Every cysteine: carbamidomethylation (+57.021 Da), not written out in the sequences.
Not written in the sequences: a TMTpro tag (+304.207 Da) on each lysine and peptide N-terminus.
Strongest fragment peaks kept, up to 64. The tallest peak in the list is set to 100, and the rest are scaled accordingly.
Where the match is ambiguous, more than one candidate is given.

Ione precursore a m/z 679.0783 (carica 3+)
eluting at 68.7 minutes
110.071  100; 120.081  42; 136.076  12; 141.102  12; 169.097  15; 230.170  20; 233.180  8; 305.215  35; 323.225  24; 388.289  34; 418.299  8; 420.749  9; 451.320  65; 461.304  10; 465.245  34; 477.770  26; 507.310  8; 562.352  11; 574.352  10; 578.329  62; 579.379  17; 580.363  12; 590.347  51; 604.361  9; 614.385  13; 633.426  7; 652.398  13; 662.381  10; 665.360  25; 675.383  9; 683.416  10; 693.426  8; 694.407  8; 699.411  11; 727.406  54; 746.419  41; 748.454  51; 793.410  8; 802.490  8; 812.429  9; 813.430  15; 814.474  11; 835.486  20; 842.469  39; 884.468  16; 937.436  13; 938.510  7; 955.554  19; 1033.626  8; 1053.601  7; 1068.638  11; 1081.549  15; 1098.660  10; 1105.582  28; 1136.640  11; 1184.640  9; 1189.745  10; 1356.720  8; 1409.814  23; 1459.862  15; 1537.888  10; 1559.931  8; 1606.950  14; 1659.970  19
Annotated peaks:
  451.320 y1 +K
  579.379 y2 +Q
  1659.970 y11
  604.361 b3 +AVE
  842.469 b5 +TH
  955.554 b6 +I
  1068.638 b7 +L
  562.352 y2-17
  814.474 a5
  110.071 imm. H
  120.081 imm. F
  305.215 cleaved tag
Possible identities:
1. AVETHILFLQQK, 99%
PTMs: only the fixed ones | Molecular formula: C82[13C]14H157N19[15N]4O24 | Monoisotopic mass: 2034.2123 Da | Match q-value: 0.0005 | Neutral mass: 2034.213 Da | Order not fixed by the main ion series: V2-E3, T4-H5, F8-Q10

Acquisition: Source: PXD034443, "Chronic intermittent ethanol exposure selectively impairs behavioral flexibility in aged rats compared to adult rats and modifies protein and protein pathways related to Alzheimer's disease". The sample was obtained from Rattus norvegicus. Recorded for this sample: material: hippocampus; time: young adult (8 weeks old at start); tmt mix: ethanol gavage and water gavage rats; fraction: 13. For digestion, trypsin was used. Instrument: Q Exactive HF.